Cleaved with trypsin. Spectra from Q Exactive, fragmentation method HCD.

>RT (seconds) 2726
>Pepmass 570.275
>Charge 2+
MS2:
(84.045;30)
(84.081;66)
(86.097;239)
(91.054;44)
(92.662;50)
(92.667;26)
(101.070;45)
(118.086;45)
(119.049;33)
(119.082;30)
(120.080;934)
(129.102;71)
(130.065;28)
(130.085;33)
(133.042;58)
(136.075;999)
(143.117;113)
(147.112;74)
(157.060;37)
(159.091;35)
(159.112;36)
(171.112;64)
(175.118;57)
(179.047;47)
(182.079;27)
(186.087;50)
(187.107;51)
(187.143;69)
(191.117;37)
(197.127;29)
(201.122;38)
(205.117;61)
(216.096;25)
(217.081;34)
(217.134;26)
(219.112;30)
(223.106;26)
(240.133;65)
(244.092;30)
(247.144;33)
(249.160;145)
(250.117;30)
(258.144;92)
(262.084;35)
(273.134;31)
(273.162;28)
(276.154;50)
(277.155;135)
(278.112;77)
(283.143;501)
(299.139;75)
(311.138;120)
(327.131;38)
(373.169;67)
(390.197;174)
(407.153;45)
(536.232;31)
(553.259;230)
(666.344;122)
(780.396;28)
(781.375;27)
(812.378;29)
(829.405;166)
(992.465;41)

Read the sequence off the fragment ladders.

The precursor appears at m/z 570.275 with charge 2+; its neutral mass is 1138.535 Da.

y series | from C-terminus | start H2O + H+ (19.018):
y1 147.112: +128.094 = K
y2 276.154: +129.042 = E
y3 390.197: +114.043 = N
y4 553.259: +163.062 = Y
y5 666.344: +113.085 = L/I
y6 829.405: +163.061 = Y
y7 992.465: +163.060 = Y
Between the last y ion and the whole peptide (MH+): 147.08 = F

FYYIYNEK matches; calculated mass 1138.534 Da. The ladders do not distinguish L from I.

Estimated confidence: very strong, 99%
Fragment annotation: y(1) (147.112), y(2) (276.154), y(3) (390.197), y(4) (553.259), y(5) (666.344), y(6) (829.405), y(7) (992.465), b(2) (311.138), y(1)-H2O (129.102), y(1)-NH3 (130.085), y(2)-H2O (258.144), y(3)-NH3 (373.169), y(4)-NH3 (536.232), y(6)-NH3 (812.378), a(2) (283.143), internal NE-CO (216.096), internal NE (244.092), internal YI-CO (249.160), internal YN-CO (250.117), internal YI (277.155), internal YN (278.112), internal YY-CO (299.139), internal YY (327.131), internal YNE (407.153), immonium E-H2O (84.045), immonium K-NH3 (84.081), immonium L/I (86.097), immonium F (120.080), immonium Y (136.075)